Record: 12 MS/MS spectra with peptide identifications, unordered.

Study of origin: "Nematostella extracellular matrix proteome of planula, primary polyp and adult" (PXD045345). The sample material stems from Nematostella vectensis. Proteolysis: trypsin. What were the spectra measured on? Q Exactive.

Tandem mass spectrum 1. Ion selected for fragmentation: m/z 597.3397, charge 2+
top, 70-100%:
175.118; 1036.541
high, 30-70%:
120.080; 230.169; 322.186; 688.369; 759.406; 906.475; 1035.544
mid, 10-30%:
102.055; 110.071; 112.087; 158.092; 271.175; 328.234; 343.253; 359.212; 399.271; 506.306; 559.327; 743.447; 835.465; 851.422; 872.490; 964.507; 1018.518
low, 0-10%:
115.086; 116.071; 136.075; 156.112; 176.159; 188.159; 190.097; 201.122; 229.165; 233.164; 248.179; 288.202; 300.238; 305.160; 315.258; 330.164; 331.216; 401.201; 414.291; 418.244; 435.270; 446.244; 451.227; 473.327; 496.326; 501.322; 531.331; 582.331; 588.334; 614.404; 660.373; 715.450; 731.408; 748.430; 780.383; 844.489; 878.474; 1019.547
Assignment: (+229.16)-ESLEAFIR
Reliability: 99%
Other possibilities: none in contention
Modifications: a TMT 6/10/11-plex tag on the N-terminus | Precursor mass error: -0.5 ppm
Ion assignments: imm(E) at 102.055, imm(R-NH3) at 112.087, imm(F) at 120.080, y1-NH3 at 158.092, y1 at 175.118, internal-SL at 201.122, tag ion at 230.169, y2-NH3 at 271.175, y2 at 288.202, internal-SLE at 330.164, a1 at 331.216, b1 at 359.212, internal-SLEA at 401.201, y3 at 435.270, b2 at 446.244, y4 at 506.306, a3 at 531.331, b3 at 559.327, prec-H2O++ at 588.334, a4 at 660.373, b4 at 688.369, y6-NH3 at 731.408, y6 at 748.430, b5 at 759.406, y7 at 835.465, a6 at 878.474, b6 at 906.475

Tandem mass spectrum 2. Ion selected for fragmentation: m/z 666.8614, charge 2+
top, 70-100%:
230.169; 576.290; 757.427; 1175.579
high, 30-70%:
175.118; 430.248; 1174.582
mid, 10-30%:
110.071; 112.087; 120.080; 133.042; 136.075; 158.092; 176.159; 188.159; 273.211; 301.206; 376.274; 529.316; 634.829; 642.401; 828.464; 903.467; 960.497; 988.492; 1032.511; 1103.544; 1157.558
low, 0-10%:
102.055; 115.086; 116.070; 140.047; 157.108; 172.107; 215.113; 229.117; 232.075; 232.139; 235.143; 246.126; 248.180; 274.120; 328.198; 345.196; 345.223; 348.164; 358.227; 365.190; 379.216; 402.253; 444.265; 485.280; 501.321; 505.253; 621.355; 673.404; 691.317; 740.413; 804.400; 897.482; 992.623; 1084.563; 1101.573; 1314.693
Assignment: (+229.16)-AEVLDAC(+57.02)LGR
Reliability: 99%
Other possibilities: none in contention
Modifications: a TMT 6/10/11-plex tag on the N-terminus and carbamidomethylation on C7 | Precursor mass error: +0.9 ppm
Ion assignments: imm(E) at 102.055, imm(R-NH3) at 112.087, imm(C(cam)) at 133.042, y1-H2O at 157.108, y1-NH3 at 158.092, y1 at 175.118, y2-NH3 at 215.113, internal-EV at 229.117, tag ion at 230.169, internal-AC(+57.02) at 232.075, y2 at 232.139, internal-C(+57.02)L-CO at 246.126, a1 at 273.211, internal-C(+57.02)L at 274.120, b1 at 301.206, y3-NH3 at 328.198, y3 at 345.223, a2 at 402.253, b2 at 430.248, a3 at 501.321, y4 at 505.253, b3 at 529.316, y5 at 576.290, b4 at 642.401, y6 at 691.317, b5 at 757.427, y7 at 804.400, b6 at 828.464, y8 at 903.467, a7 at 960.497, b7 at 988.492, y9 at 1032.511, b8 at 1101.573

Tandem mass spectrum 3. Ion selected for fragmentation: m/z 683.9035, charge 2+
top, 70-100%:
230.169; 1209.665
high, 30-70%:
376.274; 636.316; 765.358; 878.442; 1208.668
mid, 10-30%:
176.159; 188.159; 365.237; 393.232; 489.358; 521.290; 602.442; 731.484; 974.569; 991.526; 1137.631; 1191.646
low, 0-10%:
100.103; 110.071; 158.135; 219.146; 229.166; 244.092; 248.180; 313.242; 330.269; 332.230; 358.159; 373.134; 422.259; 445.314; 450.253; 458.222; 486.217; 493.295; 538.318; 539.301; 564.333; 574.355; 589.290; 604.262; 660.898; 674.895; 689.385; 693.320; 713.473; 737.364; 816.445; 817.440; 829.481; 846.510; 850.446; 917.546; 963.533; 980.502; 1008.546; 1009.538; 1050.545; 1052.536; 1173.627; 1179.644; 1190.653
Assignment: (+229.16)-YGADELLK(+229.16)
Reliability: 99%
Other possibilities: none in contention
Modifications: a TMT 6/10/11-plex tag on the N-terminus and a TMT 6/10/11-plex tag on K8 | Precursor mass error: +1.1 ppm
Ion assignments: tag ion at 230.169, internal-GAD at 244.092, internal-DEL at 358.159, a1 at 365.237, internal-GADE at 373.134, y1 at 376.274, b1 at 393.232, a2 at 422.259, b2 at 450.253, y2 at 489.358, a3 at 493.295, b3 at 521.290, y3 at 602.442, b4 at 636.316, prec-H2O++ at 674.895, y4-H2O at 713.473, y4 at 731.484, a5 at 737.364, b5 at 765.358, y5-NH3 at 829.481, y5 at 846.510, a6 at 850.446, b6 at 878.442, y6 at 917.546, a7 at 963.533, y7 at 974.569, b7 at 991.526

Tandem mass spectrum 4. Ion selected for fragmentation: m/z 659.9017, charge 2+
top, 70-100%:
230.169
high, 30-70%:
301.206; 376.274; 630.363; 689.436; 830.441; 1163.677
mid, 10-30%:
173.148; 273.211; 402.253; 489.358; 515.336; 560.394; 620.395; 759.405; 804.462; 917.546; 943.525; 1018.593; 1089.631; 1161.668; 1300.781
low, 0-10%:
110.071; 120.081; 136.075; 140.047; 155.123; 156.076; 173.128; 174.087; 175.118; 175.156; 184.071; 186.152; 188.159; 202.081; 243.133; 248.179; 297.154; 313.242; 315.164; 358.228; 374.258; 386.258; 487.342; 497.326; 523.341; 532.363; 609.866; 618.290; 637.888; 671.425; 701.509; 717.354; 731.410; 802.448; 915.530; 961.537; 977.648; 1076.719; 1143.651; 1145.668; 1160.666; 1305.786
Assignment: (+229.16)-ATLDEALK(+229.16)
Reliability: 99%
Other possibilities: none in contention
Modifications: a TMT 6/10/11-plex tag on the N-terminus and a TMT 6/10/11-plex tag on K8 | Precursor mass error: -1.6 ppm
Ion assignments: tag ion at 230.169, a1 at 273.211, b1 at 301.206, a2 at 374.258, y1 at 376.274, b2 at 402.253, a3 at 487.342, y2 at 489.358, b3-H2O at 497.326, b3 at 515.336, y3 at 560.394, b4 at 630.363, y4-H2O at 671.425, y4 at 689.436, a5 at 731.410, b5 at 759.405, a6 at 802.448, y5 at 804.462, b6 at 830.441, a7 at 915.530, y6 at 917.546, b7 at 943.525, y7 at 1018.593

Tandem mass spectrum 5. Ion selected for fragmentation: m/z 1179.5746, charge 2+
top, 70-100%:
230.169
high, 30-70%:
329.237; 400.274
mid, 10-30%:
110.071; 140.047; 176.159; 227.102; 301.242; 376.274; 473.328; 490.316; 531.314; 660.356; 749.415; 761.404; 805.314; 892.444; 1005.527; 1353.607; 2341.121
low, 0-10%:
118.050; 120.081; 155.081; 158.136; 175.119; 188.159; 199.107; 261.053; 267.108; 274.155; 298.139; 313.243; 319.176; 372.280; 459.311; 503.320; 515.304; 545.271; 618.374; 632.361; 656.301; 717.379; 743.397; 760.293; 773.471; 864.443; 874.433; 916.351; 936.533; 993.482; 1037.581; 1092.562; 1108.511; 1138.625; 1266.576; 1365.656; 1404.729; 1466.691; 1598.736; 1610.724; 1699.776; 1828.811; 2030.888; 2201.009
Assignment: (+229.16)-VAMETMLSSADEDMQNK(+229.16)
Reliability: 99%
Other possibilities: none in contention
Modifications: a TMT 6/10/11-plex tag on the N-terminus and a TMT 6/10/11-plex tag on K17 | Precursor mass error: +1.2 ppm
Ion assignments: tag ion at 230.169, a1 at 301.242, b1 at 329.237, a2 at 372.280, y1 at 376.274, b2 at 400.274, y2 at 490.316, a3 at 503.320, b3 at 531.314, y3 at 618.374, a4 at 632.361, b4 at 660.356, b5-H2O at 743.397, y4 at 749.415, b5 at 761.404, y5 at 864.443, b6-H2O at 874.433, b6 at 892.444, y6 at 993.482, b7 at 1005.527, b8 at 1092.562, y7 at 1108.511, y9 at 1266.576, y10 at 1353.607, b11 at 1365.656, y11 at 1466.691

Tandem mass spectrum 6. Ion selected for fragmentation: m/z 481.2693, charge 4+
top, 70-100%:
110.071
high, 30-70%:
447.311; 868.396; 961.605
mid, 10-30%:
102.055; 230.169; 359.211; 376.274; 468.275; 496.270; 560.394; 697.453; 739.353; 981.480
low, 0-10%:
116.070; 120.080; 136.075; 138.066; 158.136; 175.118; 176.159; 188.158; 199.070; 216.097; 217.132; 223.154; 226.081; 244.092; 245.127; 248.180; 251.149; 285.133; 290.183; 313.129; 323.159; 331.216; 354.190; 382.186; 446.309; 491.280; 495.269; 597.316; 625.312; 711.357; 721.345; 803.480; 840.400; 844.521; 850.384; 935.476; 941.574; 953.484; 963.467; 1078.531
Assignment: (+229.16)-EHENELPFHIAK(+229.16)
Reliability: 99%
Other possibilities: none in contention
Modifications: a TMT 6/10/11-plex tag on the N-terminus and a TMT 6/10/11-plex tag on K12 | Precursor mass error: +0.9 ppm
Ion assignments: imm(E) at 102.055, imm(H) at 110.071, imm(F) at 120.080, internal-EN-CO at 216.097, internal-PF-CO at 217.132, internal-HI-CO at 223.154, internal-EN-H2O at 226.081, tag ion at 230.169, internal-EN at 244.092, internal-PF at 245.127, internal-HI at 251.149, internal-FH at 285.133, a1 at 331.216, b1 at 359.211, y1 at 376.274, internal-PFH at 382.186, y2 at 447.311, a2 at 468.275, internal-LPFH at 495.269, b2 at 496.270, y3 at 560.394, a3 at 597.316, b3 at 625.312, y4 at 697.453, a4 at 711.357, b4-H2O at 721.345, b4 at 739.353, a5 at 840.400, y5 at 844.521, b5-H2O at 850.384, b5 at 868.396, y6 at 941.574, a6 at 953.484, b6-H2O at 963.467, b6 at 981.480, b7 at 1078.531

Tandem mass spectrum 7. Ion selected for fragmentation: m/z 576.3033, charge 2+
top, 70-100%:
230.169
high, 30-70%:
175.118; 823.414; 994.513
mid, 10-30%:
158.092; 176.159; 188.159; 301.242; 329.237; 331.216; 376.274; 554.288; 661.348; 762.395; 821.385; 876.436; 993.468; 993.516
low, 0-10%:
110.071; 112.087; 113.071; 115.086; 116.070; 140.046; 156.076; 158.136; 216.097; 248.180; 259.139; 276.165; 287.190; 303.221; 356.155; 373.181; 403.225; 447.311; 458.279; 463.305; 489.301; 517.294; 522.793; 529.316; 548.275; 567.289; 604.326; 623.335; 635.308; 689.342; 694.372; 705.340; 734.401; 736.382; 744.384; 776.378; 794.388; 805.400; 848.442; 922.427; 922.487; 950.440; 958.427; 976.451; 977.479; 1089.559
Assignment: (+229.16)-TWSGTNTR
Reliability: 99%
Other possibilities: none in contention
Modifications: a TMT 6/10/11-plex tag on the N-terminus | Precursor mass error: -1.2 ppm
Ion assignments: imm(R-NH3) at 112.087, y1-NH3 at 158.092, y1 at 175.118, tag ion at 230.169, y2-NH3 at 259.139, y2 at 276.165, a1 at 303.221, b1 at 331.216, y3-NH3 at 373.181, a2 at 489.301, b2 at 517.294, y5 at 548.275, b3 at 604.326, y6 at 635.308, b4 at 661.348, a5 at 734.401, b5-H2O at 744.384, b5 at 762.395, y7 at 821.385, a6 at 848.442, b6 at 876.436, b7 at 977.479

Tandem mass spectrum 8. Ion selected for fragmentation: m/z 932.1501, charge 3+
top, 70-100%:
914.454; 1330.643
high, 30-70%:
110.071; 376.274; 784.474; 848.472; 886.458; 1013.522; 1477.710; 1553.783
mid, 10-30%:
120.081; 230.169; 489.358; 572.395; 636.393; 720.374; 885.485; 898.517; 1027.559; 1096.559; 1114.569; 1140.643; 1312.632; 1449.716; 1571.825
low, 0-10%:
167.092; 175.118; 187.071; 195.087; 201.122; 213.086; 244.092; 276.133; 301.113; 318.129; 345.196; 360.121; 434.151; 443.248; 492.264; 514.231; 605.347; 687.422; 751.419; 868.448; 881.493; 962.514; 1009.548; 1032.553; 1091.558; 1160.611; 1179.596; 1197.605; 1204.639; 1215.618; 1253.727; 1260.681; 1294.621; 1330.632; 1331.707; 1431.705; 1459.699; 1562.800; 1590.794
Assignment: (+229.16)-DFLDGHVTTDFILENPDM(+15.99)LK(+229.16)
Reliability: 99%
Other possibilities: none in contention
Modifications: a TMT 6/10/11-plex tag on the N-terminus, oxidation on M18 and a TMT 6/10/11-plex tag on K20 | Precursor mass error: -0.6 ppm
Ion assignments: imm(H) at 110.071, imm(F) at 120.081, internal-GH-CO at 167.092, internal-GH at 195.087, internal-VT at 201.122, internal-PD at 213.086, tag ion at 230.169, internal-EN at 244.092, internal-TTD at 318.129, b1 at 345.196, internal-PDM(+15.99) at 360.121, y1 at 376.274, y2 at 489.358, b2 at 492.264, y3-CH4SO at 572.395, b3 at 605.347, y3 at 636.393, y4-CH4SO at 687.422, b4 at 720.374, y4 at 751.419, y5-CH4SO at 784.474, y5 at 848.472, a6 at 886.458, y6-CH4SO at 898.517, b6 at 914.454, y6 at 962.514, b7 at 1013.522, y7-CH4SO at 1027.559, y7 at 1091.558, b8-H2O at 1096.559, b8 at 1114.569, y8-CH4SO at 1140.643, b9-H2O at 1197.605, y8 at 1204.639, b9 at 1215.618, y9-CH4SO at 1253.727, b10-H2O at 1312.632, b10 at 1330.643, a11 at 1449.716, b11-H2O at 1459.699, b11 at 1477.710, y11-NH3 at 1562.800, b12 at 1590.794

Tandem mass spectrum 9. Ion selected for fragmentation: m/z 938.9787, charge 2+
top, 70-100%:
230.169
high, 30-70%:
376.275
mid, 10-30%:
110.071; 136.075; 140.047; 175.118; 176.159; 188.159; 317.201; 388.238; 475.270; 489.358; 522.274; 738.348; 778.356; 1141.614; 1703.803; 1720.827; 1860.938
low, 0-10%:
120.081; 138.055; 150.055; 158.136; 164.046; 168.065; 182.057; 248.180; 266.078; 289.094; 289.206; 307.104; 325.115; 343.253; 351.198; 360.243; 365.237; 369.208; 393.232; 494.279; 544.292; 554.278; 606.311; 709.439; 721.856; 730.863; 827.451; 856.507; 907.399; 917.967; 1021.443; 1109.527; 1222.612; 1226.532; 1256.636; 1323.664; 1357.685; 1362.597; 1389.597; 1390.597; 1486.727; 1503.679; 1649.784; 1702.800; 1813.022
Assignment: (+229.16)-SASMGDENFGYIK(+229.16)
Reliability: 99%
Other possibilities: none in contention
Modifications: a TMT 6/10/11-plex tag on the N-terminus and a TMT 6/10/11-plex tag on K13 | Precursor mass error: -0.7 ppm
Ion assignments: imm(F) at 120.081, imm(Y) at 136.075, tag ion at 230.169, a1 at 289.206, b1 at 317.201, a2 at 360.243, y1 at 376.275, b2 at 388.238, b3 at 475.270, y2 at 489.358, b4 at 606.311, y4 at 709.439, b6 at 778.356, y5 at 856.507, b7 at 907.399, b8 at 1021.443

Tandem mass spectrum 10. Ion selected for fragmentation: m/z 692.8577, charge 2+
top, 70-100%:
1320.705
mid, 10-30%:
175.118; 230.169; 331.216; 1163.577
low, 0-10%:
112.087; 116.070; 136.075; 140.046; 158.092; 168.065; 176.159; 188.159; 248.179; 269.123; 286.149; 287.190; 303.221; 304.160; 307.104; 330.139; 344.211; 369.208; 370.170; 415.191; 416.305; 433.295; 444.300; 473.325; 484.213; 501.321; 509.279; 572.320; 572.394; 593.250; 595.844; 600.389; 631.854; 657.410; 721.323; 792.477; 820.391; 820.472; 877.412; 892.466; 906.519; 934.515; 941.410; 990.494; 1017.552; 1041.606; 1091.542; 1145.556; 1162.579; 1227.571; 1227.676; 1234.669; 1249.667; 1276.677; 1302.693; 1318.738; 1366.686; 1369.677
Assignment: (+229.16)-TIGVGYNM(+15.99)ER
Reliability: 99%
Other possibilities: none in contention
Modifications: a TMT 6/10/11-plex tag on the N-terminus and oxidation on M8 | Precursor mass error: -0.8 ppm
Ion assignments: imm(R-NH3) at 112.087, imm(Y) at 136.075, y1-NH3 at 158.092, y1 at 175.118, tag ion at 230.169, y2-H2O at 286.149, a1 at 303.221, y2 at 304.160, b1 at 331.216, a2 at 416.305, b2 at 444.300, a3 at 473.325, b3 at 501.321, a4 at 572.394, b4 at 600.389, b5 at 657.410, y6-CH4SO at 721.323, a6 at 792.477, y7-CH4SO at 820.391, b6 at 820.472, y8-CH4SO at 877.412, a7 at 906.519, b7 at 934.515, y8 at 941.410, y9-CH4SO at 990.494, b8-CH4SO at 1017.552

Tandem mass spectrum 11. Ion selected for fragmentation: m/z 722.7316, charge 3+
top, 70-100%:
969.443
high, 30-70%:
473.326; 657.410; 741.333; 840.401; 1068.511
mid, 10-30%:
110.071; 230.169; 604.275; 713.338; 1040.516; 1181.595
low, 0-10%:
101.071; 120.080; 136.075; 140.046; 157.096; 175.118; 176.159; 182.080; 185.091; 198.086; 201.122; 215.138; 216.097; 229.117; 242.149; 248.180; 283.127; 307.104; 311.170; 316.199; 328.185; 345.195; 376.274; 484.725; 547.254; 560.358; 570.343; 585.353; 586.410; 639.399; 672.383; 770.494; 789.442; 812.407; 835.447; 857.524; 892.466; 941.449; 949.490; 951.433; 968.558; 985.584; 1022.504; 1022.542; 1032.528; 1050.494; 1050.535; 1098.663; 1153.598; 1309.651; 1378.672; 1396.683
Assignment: (+229.16)-DSDGHVEVLQSLPSPK(+229.16)
Reliability: 99%
Other possibilities: none in contention
Modifications: a TMT 6/10/11-plex tag on the N-terminus and a TMT 6/10/11-plex tag on K16 | Precursor mass error: -0.2 ppm
Ion assignments: imm(Q) at 101.071, imm(H) at 110.071, internal-PS-CO at 157.096, internal-PS at 185.091, internal-QS-H2O at 198.086, internal-SL at 201.122, internal-QS at 216.097, internal-VE at 229.117, tag ion at 230.169, internal-LQ at 242.149, internal-VEV at 328.185, b1 at 345.195, y1 at 376.274, y2 at 473.326, b3 at 547.254, y3 at 560.358, b4 at 604.275, y4-H2O at 639.399, y4 at 657.410, a5 at 713.338, b5 at 741.333, y5 at 770.494, a6 at 812.407, b6 at 840.401, y6 at 857.524, a7 at 941.449, b7-H2O at 951.433, y7-NH3 at 968.558, b7 at 969.443, y7 at 985.584, a8 at 1040.516, b8-H2O at 1050.494, b8 at 1068.511, y8 at 1098.663, a9 at 1153.598, b9 at 1181.595, b10 at 1309.651, b11-H2O at 1378.672, b11 at 1396.683

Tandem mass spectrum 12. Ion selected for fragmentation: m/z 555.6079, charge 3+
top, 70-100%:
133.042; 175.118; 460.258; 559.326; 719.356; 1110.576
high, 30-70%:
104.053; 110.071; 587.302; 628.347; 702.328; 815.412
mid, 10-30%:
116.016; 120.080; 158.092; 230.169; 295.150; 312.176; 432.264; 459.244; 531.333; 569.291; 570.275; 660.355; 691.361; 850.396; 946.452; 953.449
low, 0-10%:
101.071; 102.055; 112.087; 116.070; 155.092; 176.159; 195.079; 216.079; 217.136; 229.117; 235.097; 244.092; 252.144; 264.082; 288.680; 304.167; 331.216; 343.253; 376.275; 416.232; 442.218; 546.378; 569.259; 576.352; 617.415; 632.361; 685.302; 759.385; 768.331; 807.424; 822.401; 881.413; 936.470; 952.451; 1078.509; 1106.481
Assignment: (+229.16)-TEVC(+57.02)MLDQFHR
Reliability: 99%
Other possibilities: none in contention
Modifications: a TMT 6/10/11-plex tag on the N-terminus and carbamidomethylation on C4 | Precursor mass error: +0.3 ppm
Ion assignments: imm(Q) at 101.071, imm(E) at 102.055, imm(M) at 104.053, imm(H) at 110.071, imm(R-NH3) at 112.087, imm(F) at 120.080, imm(C(cam)) at 133.042, y1-NH3 at 158.092, y1 at 175.118, internal-EV at 229.117, tag ion at 230.169, internal-DQ at 244.092, y2-NH3 at 295.150, y2 at 312.176, b1 at 331.216, a2 at 432.264, y3-NH3 at 442.218, y3 at 459.244, b2 at 460.258, a3 at 531.333, b3 at 559.326, y4-H2O at 569.291, y4-NH3 at 570.275, y4 at 587.302, y5-NH3 at 685.302, a4 at 691.361, y5 at 702.328, b4 at 719.356, y6 at 815.412, a5 at 822.401, b5 at 850.396, y7 at 946.452, b7 at 1078.509, y8 at 1106.481